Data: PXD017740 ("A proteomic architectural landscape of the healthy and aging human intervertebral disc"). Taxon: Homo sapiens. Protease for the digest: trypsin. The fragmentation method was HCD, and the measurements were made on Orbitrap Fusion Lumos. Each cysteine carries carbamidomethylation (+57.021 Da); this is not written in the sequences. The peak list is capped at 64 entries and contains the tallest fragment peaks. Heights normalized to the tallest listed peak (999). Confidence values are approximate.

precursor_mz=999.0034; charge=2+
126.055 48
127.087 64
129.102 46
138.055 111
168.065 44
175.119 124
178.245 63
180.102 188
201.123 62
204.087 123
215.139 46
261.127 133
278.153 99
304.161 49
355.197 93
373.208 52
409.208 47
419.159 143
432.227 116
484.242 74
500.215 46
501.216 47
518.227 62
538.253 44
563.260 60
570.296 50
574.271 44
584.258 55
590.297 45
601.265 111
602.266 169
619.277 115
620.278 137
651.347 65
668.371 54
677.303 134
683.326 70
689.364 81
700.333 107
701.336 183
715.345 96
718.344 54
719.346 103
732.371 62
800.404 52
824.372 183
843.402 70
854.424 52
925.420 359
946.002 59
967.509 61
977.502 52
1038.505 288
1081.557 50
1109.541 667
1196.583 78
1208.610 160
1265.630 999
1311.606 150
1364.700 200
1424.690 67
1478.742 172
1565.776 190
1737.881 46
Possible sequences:
1. IM(ox)K(carb)SNVGVALTFNCVER (high)
Matched intensity: 53%
Backbone bonds with an ion: 14 of 16
From protein: Cartilage intermediate layer protein 1 (CILP, O75339)
Residues: 1106-1122
Organism: Homo sapiens
Precursor neutral mass: 1995.992 Da
Assigned peaks:
- y1, 175.119
- y2, 304.161
- y4, 563.260
- y5, 677.303
- y6, 824.372
- y7, 925.420
- y8, 1038.505
- y9, 1109.541
- y10, 1208.610
- y11, 1265.630
- y12, 1364.700
- y13, 1478.742
- y14, 1565.776
- b2, 261.127
- b3, 432.227
- b6, 732.371
- b6-CH4SO, 668.371
- b6-NH3, 715.345
- internal LT, 215.139